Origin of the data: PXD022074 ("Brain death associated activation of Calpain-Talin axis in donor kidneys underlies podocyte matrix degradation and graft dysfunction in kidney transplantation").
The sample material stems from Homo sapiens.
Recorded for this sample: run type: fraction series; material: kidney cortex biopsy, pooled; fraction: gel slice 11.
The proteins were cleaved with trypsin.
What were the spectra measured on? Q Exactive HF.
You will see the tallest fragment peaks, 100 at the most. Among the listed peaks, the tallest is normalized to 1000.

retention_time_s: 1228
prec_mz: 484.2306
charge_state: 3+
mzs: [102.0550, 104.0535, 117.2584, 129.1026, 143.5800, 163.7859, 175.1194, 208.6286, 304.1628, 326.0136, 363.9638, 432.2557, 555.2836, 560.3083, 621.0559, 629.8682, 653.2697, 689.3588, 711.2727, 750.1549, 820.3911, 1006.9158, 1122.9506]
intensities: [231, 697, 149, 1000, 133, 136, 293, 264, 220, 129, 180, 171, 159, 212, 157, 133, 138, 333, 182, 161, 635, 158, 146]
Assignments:
175.1194,y1 +R
304.1628,y2 +E
432.2557,y3 +K
560.3083,y4 +Q
689.3588,y5 +E
820.3911,y6 +M
143.5800,y2-H2O²⁺
653.2697,y10-NH3²⁺
102.0550,imm. E
104.0535,imm. M
Top candidate: KNEQMMEQKER
Conf.: very strong
Monoisotopic mass: 1449.6704 Da | Mass error: -0.3 ppm | Taxon: Homo sapiens | Order taken from the database: K1-M5